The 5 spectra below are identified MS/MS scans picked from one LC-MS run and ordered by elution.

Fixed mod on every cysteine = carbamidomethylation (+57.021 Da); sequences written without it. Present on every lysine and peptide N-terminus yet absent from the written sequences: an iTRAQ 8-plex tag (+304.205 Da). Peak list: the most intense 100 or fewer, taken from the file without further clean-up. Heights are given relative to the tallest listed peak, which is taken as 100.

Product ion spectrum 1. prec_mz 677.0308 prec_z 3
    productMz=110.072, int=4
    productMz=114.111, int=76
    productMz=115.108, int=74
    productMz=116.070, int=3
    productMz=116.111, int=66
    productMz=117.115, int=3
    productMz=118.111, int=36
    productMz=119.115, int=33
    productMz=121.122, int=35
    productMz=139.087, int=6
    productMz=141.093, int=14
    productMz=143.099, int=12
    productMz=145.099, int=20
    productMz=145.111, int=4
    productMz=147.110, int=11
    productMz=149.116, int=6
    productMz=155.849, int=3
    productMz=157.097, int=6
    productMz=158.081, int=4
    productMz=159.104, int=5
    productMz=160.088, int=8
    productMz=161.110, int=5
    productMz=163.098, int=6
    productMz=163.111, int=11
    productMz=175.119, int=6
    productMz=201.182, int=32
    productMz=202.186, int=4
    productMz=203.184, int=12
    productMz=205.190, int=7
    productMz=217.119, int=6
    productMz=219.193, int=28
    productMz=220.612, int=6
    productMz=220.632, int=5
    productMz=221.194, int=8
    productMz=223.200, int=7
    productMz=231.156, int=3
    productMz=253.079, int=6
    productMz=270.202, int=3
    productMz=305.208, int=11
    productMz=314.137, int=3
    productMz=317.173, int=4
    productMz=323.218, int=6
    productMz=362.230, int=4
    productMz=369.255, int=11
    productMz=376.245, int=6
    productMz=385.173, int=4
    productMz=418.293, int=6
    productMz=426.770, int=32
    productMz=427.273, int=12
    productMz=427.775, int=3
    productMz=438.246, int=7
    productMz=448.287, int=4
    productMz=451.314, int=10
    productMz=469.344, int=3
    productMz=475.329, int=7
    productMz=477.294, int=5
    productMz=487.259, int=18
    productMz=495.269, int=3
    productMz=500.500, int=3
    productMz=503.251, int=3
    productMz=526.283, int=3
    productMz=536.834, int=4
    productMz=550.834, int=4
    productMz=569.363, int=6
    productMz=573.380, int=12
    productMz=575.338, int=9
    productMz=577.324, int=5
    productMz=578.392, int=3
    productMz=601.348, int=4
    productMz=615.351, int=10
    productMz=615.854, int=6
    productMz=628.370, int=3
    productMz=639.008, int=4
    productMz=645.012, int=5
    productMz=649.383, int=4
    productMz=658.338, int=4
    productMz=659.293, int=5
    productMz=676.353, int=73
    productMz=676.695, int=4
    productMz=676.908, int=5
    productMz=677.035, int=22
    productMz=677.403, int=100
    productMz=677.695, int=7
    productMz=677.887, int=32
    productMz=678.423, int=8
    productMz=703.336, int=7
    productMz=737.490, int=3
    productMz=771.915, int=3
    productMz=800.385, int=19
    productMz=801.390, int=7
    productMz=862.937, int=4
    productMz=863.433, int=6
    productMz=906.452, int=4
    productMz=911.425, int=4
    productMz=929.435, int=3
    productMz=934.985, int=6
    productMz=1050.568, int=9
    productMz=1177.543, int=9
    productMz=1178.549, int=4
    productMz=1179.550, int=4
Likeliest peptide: KDTFEPTDASGRP 99%
Modifications: only the fixed ones
Bonds covered: 7 of 12
From protein: Smoothelin domain-containing protein (C7M84_000069, A0A3R7PSG3)
Annotated peaks: reporter at 114.11; reporter at 115.11; reporter at 116.11; reporter at 117.12; reporter at 118.11; reporter at 119.12; reporter at 121.12; b1²⁺ at 369.26; int(PTDA) at 385.17; b2²⁺ at 426.77; b2²⁺+i at 427.27; b2²⁺+2i at 427.78; b3²⁺ at 477.29; y5 at 487.26; b4²⁺ at 550.83; b5²⁺ at 615.35; b5²⁺+i at 615.85; y7 at 703.34; b8²⁺ at 771.92; y8 at 800.39; y8+i at 801.39; y9-H2O at 911.43; y9 at 929.44; y11 at 1177.54; y11+i at 1178.55; y11+2i at 1179.55

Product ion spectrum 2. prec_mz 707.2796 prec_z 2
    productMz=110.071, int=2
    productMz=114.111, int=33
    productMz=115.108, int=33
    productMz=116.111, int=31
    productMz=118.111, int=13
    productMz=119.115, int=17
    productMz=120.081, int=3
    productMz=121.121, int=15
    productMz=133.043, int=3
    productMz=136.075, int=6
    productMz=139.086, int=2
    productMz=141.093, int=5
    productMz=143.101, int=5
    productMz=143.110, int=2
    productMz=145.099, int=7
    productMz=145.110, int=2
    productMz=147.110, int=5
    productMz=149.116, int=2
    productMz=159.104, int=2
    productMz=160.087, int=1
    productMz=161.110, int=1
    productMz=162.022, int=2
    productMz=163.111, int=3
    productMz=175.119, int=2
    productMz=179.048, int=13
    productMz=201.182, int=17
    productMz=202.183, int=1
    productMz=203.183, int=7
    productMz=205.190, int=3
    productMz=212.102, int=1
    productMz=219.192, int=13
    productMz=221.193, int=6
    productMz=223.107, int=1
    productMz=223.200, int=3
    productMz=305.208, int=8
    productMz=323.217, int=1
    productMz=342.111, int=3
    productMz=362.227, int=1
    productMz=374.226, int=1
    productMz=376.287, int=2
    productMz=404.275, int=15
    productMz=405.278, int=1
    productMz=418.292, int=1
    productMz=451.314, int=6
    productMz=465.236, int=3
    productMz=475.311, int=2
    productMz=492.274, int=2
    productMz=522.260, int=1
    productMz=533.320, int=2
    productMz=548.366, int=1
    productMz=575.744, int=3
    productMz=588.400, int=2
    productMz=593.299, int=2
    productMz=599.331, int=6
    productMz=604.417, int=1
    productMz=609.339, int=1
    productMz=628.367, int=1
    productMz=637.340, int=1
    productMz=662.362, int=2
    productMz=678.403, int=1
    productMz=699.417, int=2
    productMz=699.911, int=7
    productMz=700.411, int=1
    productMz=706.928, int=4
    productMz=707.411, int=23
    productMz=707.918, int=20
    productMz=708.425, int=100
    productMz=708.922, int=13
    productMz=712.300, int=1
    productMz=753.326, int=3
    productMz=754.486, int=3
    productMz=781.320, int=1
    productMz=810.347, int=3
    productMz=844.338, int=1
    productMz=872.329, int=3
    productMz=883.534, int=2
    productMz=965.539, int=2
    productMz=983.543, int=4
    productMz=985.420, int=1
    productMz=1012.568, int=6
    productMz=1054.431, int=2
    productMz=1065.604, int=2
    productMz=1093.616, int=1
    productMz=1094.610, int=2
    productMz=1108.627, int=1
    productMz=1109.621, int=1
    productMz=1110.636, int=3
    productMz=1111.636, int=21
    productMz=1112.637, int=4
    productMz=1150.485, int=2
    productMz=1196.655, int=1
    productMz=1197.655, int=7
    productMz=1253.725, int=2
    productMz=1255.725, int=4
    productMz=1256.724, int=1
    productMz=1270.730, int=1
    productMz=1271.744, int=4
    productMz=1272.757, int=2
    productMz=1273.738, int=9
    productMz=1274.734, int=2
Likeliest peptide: CCSCISYC 85%
Modifications: only the fixed ones
Bonds covered: 6 of 7
From protein: Peritrophin-44-like protein (C7M84_000705, A0A3R7PRT5)
Annotated peaks: reporter at 114.11; reporter at 115.11; reporter at 116.11; reporter at 118.11; reporter at 119.12; reporter at 121.12; immonium C(cam) at 133.04; immonium Y at 136.08; y1 at 179.05; whole tag at 305.21; y2 at 342.11; b1 at 465.24; b3 at 712.30; a4 at 844.34; b4 at 872.33; b5 at 985.42; b6-H2O at 1054.43

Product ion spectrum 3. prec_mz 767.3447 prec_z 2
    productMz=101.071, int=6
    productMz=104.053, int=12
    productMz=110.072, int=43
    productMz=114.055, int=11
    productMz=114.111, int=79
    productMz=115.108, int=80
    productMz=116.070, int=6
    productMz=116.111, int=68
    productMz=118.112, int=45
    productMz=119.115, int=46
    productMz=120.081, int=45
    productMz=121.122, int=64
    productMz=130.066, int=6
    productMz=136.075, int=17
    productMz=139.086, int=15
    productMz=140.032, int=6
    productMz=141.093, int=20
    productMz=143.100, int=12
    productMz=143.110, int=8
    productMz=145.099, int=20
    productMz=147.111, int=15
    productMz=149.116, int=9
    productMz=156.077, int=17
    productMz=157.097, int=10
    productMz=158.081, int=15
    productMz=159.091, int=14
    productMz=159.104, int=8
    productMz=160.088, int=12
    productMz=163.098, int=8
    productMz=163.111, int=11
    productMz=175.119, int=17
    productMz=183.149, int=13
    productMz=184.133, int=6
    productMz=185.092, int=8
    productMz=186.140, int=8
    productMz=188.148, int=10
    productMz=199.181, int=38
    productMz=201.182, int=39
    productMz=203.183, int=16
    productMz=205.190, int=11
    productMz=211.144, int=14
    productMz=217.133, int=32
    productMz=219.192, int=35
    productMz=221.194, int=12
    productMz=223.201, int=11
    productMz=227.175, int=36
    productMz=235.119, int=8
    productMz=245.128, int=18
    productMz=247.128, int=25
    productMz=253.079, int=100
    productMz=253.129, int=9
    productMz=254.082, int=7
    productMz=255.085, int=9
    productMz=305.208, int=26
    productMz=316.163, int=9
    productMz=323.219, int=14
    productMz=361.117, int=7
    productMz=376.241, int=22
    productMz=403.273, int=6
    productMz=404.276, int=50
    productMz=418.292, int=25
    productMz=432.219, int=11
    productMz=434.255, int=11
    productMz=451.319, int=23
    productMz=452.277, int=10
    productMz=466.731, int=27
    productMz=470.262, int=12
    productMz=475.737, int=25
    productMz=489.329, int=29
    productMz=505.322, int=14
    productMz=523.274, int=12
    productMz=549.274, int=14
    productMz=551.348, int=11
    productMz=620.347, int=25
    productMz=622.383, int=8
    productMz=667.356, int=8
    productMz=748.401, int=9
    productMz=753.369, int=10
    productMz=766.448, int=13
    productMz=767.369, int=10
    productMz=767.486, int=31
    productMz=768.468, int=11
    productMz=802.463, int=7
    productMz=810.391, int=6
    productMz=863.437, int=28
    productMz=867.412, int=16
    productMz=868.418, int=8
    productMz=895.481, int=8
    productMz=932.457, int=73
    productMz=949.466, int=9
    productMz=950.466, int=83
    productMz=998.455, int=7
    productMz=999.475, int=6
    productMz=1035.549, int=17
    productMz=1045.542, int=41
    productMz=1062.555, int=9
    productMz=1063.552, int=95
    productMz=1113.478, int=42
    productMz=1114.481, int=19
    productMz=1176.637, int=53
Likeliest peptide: EDGFGGMDPFAS 85%
Modifications: only the fixed ones
Bonds covered: 7 of 11
From protein: J domain-containing protein (C7M84_023346, A0A423U424)
Annotated peaks: immonium M at 104.05; reporter at 114.11; reporter at 115.11; reporter at 116.11; reporter at 118.11; reporter at 119.12; reporter at 121.12; b1 at 434.26; b2 at 549.27; b4 at 753.37; b5 at 810.39; b6 at 867.41; b6+i at 868.42; b7 at 998.46; b8 at 1113.48; b8+i at 1114.48

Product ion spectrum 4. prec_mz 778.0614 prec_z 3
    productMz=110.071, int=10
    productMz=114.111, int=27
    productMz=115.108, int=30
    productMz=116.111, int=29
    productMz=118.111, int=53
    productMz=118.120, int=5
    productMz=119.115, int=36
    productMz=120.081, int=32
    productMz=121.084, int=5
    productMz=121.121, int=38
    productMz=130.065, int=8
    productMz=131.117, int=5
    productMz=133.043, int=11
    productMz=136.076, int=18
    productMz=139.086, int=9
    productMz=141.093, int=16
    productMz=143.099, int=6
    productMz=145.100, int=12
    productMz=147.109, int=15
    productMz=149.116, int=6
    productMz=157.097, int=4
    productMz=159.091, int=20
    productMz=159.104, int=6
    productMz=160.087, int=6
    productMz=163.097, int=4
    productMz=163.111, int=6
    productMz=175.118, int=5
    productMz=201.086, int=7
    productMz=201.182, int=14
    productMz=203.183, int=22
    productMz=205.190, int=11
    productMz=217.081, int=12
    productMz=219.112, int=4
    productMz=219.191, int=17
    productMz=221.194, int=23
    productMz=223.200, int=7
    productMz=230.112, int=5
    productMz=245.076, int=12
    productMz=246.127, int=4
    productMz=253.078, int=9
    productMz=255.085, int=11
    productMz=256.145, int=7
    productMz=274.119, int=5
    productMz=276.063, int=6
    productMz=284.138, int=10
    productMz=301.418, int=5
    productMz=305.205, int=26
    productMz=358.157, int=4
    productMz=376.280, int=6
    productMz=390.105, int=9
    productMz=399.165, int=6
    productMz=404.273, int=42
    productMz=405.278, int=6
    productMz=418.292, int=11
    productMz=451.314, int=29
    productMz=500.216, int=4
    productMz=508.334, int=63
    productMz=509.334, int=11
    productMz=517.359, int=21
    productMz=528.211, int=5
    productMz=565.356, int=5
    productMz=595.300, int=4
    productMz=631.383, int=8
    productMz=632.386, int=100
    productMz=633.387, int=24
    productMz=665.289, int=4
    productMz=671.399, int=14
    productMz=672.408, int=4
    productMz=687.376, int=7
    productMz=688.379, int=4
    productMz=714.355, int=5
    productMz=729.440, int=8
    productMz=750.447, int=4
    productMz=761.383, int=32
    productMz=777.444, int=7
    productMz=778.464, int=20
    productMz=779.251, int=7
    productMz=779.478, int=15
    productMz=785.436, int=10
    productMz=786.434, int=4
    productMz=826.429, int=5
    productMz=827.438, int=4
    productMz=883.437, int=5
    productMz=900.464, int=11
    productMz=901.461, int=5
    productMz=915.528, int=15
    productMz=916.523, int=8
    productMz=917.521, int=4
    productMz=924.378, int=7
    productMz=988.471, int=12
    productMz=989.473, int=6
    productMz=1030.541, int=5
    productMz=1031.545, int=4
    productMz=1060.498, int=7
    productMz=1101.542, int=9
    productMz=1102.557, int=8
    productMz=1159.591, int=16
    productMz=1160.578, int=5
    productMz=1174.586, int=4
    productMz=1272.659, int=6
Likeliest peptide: VLDPWN[Deamidated]ELCDNYGK 99%
Modifications: deamidation on N6
Bonds covered: 13 of 13
Annotated peaks: reporter at 114.11; reporter at 115.11; reporter at 116.11; reporter at 118.11; reporter at 118.12; reporter at 119.12; reporter at 121.12; immonium C(cam) at 133.04; immonium Y at 136.08; immonium W at 159.09; int(N[Deamidated]E-CO) at 217.08; int(N[Deamidated]E) at 245.08; int(LC-CO) at 246.13; int(PW-CO) at 256.15; int(LC) at 274.12; int(CD) at 276.06; int(PW) at 284.14; int(N[Deamidated]EL) at 358.16; a1 at 376.28; int(CDN) at 390.11; int(DPW) at 399.17; b1 at 404.27; b1+i at 405.28; y1 at 451.31; y2 at 508.33; y2+i at 509.33; b2 at 517.36; b3 at 632.39; b3+i at 633.39; y3 at 671.40; y3+i at 672.41; b4 at 729.44; y4 at 785.44; y4+i at 786.43; y5-NH3 at 883.44; y5 at 900.46; y5+i at 901.46; b5 at 915.53; b5+i at 916.52; b5+2i at 917.52; b6 at 1030.54; b6+i at 1031.55; y6 at 1060.50; b7 at 1159.59; b8 at 1272.66

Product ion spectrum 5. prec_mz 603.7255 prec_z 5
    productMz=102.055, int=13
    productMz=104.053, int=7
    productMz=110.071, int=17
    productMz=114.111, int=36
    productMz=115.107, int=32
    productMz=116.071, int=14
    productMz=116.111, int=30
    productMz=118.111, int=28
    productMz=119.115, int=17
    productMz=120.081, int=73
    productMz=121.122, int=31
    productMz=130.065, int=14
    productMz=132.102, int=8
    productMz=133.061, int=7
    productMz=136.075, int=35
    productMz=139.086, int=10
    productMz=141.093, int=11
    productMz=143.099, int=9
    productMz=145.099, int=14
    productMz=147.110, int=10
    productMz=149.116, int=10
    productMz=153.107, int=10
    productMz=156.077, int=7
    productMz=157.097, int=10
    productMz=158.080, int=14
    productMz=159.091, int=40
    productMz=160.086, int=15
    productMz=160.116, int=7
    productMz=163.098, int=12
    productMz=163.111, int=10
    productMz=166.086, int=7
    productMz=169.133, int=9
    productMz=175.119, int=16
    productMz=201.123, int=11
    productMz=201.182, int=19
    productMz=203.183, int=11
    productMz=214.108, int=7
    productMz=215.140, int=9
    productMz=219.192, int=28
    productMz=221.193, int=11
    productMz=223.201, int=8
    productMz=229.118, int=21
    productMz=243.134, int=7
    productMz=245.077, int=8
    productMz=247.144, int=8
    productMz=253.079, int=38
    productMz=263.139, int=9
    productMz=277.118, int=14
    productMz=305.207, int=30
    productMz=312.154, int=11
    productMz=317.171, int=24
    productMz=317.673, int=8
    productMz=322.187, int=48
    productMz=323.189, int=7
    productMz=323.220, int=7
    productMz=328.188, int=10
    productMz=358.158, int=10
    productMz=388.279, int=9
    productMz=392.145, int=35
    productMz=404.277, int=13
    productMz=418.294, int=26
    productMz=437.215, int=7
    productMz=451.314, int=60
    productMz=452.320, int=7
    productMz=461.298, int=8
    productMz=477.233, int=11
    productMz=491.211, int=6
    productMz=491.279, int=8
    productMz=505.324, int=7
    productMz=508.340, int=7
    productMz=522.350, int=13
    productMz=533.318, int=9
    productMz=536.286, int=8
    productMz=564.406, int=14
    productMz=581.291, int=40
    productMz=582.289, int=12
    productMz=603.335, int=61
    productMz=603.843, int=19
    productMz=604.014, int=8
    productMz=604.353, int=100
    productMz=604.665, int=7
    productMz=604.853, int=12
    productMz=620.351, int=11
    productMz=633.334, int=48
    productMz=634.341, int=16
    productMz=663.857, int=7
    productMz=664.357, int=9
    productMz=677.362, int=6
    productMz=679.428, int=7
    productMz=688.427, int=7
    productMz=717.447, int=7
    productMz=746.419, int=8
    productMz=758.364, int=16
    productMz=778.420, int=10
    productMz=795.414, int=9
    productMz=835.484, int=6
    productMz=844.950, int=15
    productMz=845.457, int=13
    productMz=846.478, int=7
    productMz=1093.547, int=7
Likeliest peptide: LSN[Deamidated]GTWEYKPPSALDIPVDFR 98%
Modifications: deamidation on N3
Bonds covered: 12 of 20
From protein: Xanthine dehydrogenase (C7M84_013571, A0A3R7NW33)
Annotated peaks: immonium E at 102.06; reporter at 114.11; reporter at 115.11; reporter at 116.11; reporter at 118.11; reporter at 119.12; reporter at 121.12; immonium Y at 136.08; immonium W at 159.09; y1 at 175.12; int(PVD) at 312.15; y5²⁺ at 317.17; y5²⁺+i at 317.67; y2 at 322.19; y2+i at 323.19; b1 at 418.29; y3 at 437.22; b2 at 505.32; y4 at 536.29; int(PPSALD) at 581.29; int(PPSALD)+i at 582.29; b3 at 620.35; y5 at 633.33; y5+i at 634.34; y12²⁺ at 663.86; y12²⁺+i at 664.36; y6 at 746.42; b5 at 778.42; b9²⁺ at 844.95; b9²⁺+i at 845.46; b7 at 1093.55

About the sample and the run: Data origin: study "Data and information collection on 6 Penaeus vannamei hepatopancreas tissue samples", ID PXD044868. Sample source (organism): Penaeus vannamei. Sample details: material: hepatopancreas; treatment: white spot syndrome virus infection; time: 12 h post infection. Digested with trypsin. Note that the instrument was Q Exactive HF.